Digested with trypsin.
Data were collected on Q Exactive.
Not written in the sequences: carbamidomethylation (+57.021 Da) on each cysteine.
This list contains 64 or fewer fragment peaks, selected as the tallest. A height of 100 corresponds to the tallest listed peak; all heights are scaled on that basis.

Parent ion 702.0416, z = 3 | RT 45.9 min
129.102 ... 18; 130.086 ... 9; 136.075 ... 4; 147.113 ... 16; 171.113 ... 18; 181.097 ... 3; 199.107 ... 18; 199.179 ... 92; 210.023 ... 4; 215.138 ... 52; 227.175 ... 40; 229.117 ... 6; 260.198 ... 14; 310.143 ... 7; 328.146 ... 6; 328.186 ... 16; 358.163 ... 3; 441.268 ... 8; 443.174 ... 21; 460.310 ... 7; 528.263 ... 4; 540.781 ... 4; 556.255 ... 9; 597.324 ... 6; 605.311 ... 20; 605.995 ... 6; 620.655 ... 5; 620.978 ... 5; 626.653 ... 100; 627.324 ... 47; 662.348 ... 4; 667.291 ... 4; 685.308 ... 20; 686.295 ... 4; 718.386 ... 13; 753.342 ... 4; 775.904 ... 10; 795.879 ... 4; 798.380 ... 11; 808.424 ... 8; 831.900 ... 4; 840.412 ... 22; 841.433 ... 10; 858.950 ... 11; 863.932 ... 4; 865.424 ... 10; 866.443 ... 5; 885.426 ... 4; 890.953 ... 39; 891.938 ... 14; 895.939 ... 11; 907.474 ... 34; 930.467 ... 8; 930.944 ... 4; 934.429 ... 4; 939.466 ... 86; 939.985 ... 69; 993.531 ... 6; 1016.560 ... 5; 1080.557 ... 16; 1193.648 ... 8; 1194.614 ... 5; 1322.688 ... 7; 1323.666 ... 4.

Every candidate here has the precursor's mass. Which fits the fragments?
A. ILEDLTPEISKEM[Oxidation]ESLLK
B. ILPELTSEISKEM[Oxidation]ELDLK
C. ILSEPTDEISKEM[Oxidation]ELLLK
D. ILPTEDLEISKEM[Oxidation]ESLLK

D
The b and y ion matches total 12 for A, 5 for B, 5 for C and 16 for D.

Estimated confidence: near certain
Fragment matches: y1-H2O (129.10) | y1-NH3 (130.09) | y1 (147.11) | int. PT-CO (171.11) | int. PT-H2O (181.10) | int. PT (199.11) | a2 (199.18) | b2 (227.18) | int. DL (229.12) | y2 (260.20) | int. EDL (358.16) | int. PTED (443.17) | y4 (460.31) | y9²⁺ (540.78) | y10²⁺ (597.32) | y16³⁺ (626.65) | y12²⁺ (718.39) | y13²⁺ (775.90) | y14-CH4SO²⁺ (808.42) | y14-NH3²⁺ (831.90) | y14²⁺ (840.41) | y15-CH4SO²⁺ (858.95) | y7 (865.42) | y15²⁺ (890.95) | y16-CH4SO²⁺ (907.47) | y16-H2O²⁺ (930.47) | y16-NH3²⁺ (930.94) | y16²⁺ (939.47) | y8 (993.53) | y9-CH4SO (1016.56) | y9 (1080.56) | y10 (1193.65) | y11 (1322.69)